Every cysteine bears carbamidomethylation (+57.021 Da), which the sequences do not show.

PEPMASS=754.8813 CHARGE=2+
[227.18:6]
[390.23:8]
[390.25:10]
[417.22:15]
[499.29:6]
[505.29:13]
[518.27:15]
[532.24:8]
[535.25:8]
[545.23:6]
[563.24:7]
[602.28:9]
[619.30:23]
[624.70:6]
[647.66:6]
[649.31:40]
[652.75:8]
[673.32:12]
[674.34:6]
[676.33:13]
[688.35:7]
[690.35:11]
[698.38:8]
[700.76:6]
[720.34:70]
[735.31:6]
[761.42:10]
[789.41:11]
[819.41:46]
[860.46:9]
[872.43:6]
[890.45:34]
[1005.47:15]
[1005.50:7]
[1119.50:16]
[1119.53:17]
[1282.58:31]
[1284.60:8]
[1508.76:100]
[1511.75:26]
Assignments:
  417.22 y4
  518.27 y5
  649.31 y6
  720.34 y7
  819.41 y8
  890.45 y9
  1005.47 y10
  1119.53 y11
  1282.58 y12
  227.18 b2
  390.25 b3
  619.30 b5
  690.35 b6
  789.41 b7
  860.46 b8
  872.43 y9-18
  602.28 b5-17
  673.32 b6-17
  761.42 a7
  1508.76 parent
Proposed sequence: LLYNDAVAMTGGQR (confidence 0.99)
Molecular formula: C64H105N19O21S; Monoisotopic mass: 1507.7453 Da; Precursor error: +1.8 ppm; Explained intensity: 73%; Bonds covered: 9 of 13; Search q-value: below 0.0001; Source protein: 2-oxoacid ferredoxin oxidoreductase Vor (vor, A0A0H3CCR2); Protein positions: 526-539; Organism: Caulobacter vibrioides; Measured neutral mass: 1507.748 Da; Order not fixed by the main ion series: G11-R14

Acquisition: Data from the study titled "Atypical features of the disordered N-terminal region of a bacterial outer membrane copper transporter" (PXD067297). The sample under study is from Caulobacter vibrioides NA1000. Sample details: strain: NA1000; medium: PYE. Cleavage enzyme: trypsin. Acquisition instrument: timsTOF Pro.